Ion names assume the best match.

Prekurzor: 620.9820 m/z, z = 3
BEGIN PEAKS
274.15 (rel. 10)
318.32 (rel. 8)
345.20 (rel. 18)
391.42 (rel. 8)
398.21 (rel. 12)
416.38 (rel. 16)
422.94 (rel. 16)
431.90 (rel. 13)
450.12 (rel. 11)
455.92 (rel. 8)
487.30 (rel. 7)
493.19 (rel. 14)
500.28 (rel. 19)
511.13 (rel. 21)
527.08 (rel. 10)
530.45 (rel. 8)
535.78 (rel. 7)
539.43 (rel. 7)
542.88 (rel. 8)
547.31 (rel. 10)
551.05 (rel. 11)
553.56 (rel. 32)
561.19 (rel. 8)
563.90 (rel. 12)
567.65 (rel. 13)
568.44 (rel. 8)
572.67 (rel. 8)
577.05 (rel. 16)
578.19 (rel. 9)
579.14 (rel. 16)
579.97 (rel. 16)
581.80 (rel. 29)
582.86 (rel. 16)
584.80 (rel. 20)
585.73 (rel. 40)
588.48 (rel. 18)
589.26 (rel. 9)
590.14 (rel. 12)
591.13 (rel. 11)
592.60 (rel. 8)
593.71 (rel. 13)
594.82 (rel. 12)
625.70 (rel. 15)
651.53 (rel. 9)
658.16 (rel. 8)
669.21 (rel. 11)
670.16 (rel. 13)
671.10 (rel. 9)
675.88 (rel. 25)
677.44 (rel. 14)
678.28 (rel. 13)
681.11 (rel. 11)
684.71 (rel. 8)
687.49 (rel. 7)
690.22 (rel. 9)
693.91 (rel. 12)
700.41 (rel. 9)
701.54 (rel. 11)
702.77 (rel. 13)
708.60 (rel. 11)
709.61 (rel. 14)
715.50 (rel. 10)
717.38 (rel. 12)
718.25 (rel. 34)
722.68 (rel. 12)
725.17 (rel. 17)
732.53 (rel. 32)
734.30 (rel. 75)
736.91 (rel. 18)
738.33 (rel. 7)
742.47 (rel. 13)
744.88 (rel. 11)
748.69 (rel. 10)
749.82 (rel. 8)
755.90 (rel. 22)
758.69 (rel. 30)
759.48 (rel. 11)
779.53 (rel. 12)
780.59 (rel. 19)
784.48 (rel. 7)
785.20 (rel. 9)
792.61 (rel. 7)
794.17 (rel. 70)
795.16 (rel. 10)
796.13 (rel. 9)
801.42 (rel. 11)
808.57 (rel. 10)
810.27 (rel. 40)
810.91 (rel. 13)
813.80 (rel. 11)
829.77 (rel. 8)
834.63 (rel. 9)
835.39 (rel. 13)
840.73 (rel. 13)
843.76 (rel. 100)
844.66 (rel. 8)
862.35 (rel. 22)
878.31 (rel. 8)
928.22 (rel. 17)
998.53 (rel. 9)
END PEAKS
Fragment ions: 274.15 = y2, 345.20 = y3, 416.38 = y4, 530.45 = y5, 677.44 = y6, 734.30 = y7, 862.35 = y8, 553.56 = y11^2, 581.80 = y12^2, 675.88 = y14^2, 732.53 = y15^2, 810.27 = y17^2, 511.13 = b5, 500.28 = b11^2, 758.69 = b16^2, 794.17 = b17^2, 843.76 = b18^2, 738.33 = b8-18
Sequence: (+57.02)-AIGVLTSGGDAQGM(+15.99)NAAVR (0.55)

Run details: Sample source (organism): Mus musculus. Peptides were generated by digestion with trypsin. Measured on LTQ Orbitrap Discovery (CID). Low-resolution MS/MS; allow 0.5 m/z on fragment masses.